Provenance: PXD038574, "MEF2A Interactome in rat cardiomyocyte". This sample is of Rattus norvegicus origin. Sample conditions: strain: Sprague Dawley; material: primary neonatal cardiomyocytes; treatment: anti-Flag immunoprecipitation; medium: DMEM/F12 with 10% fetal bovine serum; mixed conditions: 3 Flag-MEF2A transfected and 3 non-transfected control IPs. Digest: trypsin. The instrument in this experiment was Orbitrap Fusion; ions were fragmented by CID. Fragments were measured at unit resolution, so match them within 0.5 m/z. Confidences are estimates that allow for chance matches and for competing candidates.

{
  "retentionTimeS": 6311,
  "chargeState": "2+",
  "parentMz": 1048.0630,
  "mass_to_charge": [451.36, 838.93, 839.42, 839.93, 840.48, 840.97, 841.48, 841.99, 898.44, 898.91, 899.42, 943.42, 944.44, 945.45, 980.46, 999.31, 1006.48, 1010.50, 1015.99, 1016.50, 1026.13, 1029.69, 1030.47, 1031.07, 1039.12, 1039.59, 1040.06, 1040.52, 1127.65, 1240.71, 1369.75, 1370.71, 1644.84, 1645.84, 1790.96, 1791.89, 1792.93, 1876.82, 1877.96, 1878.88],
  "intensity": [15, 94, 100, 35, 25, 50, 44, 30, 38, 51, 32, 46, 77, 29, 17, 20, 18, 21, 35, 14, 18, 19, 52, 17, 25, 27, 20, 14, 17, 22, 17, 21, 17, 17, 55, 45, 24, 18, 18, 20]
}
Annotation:
y1: 451.36
y12++: 839.42
b8: 980.46
parent-H2O++: 1039.12
b9: 1127.65
b10: 1240.71
b11: 1369.75
y9-NH3: 1370.71
b13: 1644.84
b13 13C: 1645.84
Best candidate: [iTRAQ8plex]-GGSTTGSQFLEQFK[iTRAQ8plex]
Estimated confidence: 90%
Alternative assignments: none found
Modified residues: an iTRAQ 8-plex tag on the N-terminus and an iTRAQ 8-plex tag on K14
Elemental formula: C79[13C]14H147N23[15N]2O29
Precursor mass error: -4.4 ppm
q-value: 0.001
Measured neutral mass: 2094.111 Da